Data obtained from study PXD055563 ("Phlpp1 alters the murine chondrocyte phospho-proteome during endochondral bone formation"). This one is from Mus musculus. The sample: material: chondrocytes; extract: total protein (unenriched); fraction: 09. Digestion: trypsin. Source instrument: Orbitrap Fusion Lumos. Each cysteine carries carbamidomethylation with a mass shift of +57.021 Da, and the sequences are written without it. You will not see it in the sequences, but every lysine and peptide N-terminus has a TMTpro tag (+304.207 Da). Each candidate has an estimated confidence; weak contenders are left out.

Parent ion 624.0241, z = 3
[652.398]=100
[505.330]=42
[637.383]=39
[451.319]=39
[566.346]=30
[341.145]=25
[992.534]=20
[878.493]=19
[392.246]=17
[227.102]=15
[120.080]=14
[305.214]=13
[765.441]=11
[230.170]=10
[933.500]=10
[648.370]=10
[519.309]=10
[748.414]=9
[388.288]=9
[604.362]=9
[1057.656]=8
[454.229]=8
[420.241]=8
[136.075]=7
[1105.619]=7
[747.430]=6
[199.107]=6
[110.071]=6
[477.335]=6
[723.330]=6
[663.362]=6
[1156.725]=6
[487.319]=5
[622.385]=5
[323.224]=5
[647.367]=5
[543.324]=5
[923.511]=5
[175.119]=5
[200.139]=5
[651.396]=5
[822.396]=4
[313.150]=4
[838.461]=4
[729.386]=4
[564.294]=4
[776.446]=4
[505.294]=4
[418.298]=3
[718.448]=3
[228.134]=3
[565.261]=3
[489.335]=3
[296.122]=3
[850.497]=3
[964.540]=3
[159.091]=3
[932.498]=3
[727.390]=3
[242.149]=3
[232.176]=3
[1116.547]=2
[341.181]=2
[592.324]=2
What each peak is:
  451.319 y1 +K
  566.346 y2 +D
  637.383 y3 +A
  765.441 y4 +Q
  392.246 b1 +S
  505.330 b2 +L
  652.398 b3 +F
  878.493 b5 +PE
  992.534 b6 +N
  1105.619 b7 +L
  747.430 y4-H2O
  748.414 y4-NH3
  487.319 b2-H2O
  477.335 a2
  850.497 a5
  964.540 a6
  199.107 int PE-CO
  200.139 int NL-CO
  227.102 int PE
  228.134 int NL
  242.149 int LQ
  341.145 int PEN
  454.229 int PENL
  120.080 imm F
  305.214 whole tag
Sequences that fit:
#1 SLFPENLQADK [very high, 99%]
Modifications: only the fixed ones; Formula: C72[13C]14H138N16[15N]4O25; Matched intensity: 69%; Neutral mass: 1869.050 Da; Order taken from the database: P4-E5